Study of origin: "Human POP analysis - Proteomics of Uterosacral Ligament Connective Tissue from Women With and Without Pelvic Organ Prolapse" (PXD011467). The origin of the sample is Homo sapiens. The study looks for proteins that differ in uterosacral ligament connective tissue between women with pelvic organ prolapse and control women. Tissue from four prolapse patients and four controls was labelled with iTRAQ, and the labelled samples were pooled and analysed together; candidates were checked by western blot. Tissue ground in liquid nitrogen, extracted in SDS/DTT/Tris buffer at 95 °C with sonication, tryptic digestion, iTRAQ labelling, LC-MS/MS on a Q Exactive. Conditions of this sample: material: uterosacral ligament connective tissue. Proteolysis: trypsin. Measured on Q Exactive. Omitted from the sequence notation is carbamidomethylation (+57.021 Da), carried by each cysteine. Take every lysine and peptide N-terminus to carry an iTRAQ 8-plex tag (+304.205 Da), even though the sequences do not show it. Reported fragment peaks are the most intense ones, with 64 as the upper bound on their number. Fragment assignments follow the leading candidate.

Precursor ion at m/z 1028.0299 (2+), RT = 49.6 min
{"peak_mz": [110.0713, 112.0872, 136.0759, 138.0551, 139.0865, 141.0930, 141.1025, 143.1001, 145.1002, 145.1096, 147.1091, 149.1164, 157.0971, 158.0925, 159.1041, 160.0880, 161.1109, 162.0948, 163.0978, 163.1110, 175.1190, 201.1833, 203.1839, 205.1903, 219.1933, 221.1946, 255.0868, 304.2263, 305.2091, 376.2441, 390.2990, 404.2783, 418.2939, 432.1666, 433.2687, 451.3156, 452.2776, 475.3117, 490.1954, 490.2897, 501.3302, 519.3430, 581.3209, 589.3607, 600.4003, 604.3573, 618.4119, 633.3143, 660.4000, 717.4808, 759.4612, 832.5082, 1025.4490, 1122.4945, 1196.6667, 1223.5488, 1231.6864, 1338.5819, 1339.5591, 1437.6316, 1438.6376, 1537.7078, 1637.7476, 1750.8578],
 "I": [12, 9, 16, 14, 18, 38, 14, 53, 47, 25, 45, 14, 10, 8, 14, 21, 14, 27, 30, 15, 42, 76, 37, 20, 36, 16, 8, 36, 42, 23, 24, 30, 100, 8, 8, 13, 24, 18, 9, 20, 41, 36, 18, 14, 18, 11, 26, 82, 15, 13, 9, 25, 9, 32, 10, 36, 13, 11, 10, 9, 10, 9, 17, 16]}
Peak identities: {"175.1190": "y1", "633.3143": "y5", "1025.4490": "y9", "1122.4945": "y10", "1223.5488": "y11", "1338.5819": "y12", "1437.6316": "y13", "1637.7476": "y15", "418.2939": "b1", "519.3430": "b2", "618.4119": "b3", "717.4808": "b4", "832.5082": "b5", "158.0925": "y1-NH3", "432.1666": "y3-NH3", "501.3302": "b2-H2O", "600.4003": "b3-H2O", "390.2990": "a1", "490.1954": "PGYGD internal", "112.0872": "immonium R-NH3", "136.0759": "immonium Y", "1438.6376": "y13 isotope"}
Peptide matches:
1. LTVVDTPGYGDAINCR | 0.99
Chemical formula: C81[13C]7H143N24[15N]O29S
Species: Homo sapiens
Residues whose order the peaks leave open: G8-D11, A12-C15